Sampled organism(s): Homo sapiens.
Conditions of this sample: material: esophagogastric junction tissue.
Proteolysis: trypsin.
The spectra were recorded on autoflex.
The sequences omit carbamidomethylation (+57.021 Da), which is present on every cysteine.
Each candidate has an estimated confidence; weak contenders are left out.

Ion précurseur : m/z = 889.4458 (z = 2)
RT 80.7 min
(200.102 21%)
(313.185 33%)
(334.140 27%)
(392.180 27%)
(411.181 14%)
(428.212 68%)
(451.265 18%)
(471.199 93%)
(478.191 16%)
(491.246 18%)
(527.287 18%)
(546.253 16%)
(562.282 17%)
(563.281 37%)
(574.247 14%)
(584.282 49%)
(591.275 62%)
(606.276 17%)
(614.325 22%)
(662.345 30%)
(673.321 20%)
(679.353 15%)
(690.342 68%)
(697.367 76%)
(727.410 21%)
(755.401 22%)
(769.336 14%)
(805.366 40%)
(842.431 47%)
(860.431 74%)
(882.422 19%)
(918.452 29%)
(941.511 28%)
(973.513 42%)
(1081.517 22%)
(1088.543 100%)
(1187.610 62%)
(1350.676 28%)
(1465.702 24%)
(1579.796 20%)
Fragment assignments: 200.10 b2, 313.19 b3, 334.14 y3, 392.18 int(LDY), 411.18 b4-NH3, 428.21 b4, 451.27 int(LIHS), 471.20 y4, 491.25 int(LDYV), 563.28 a5, 574.25 b5-NH3, 584.28 y5, 591.28 b5, 662.35 a6, 673.32 b6-NH3, 679.35 y6-H2O, 690.34 b6, 697.37 y6, 805.37 b7, 860.43 y7, 918.45 b8, 973.51 y8, 1081.52 b9, 1088.54 y9, 1187.61 y10, 1350.68 y11, 1465.70 y12
Interpretation: AQLDYVDLYLIHSPM
Match confidence: near certain
Alternatives: none found
Elemental formula: C82H124N18O24S | Calculated mass: 1776.8757 Da | Precursor error: +0.8 ppm | Intensity explained: 80% | Bond coverage: 11 of 14 | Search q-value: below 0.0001 | From protein: Aldo-keto reductase family 1 member C3 (AKR1C3, P42330) | Organism: Homo sapiens | Neutral mass: 1776.877 Da | Stretches of unproven order: A1-Q2, S13-M15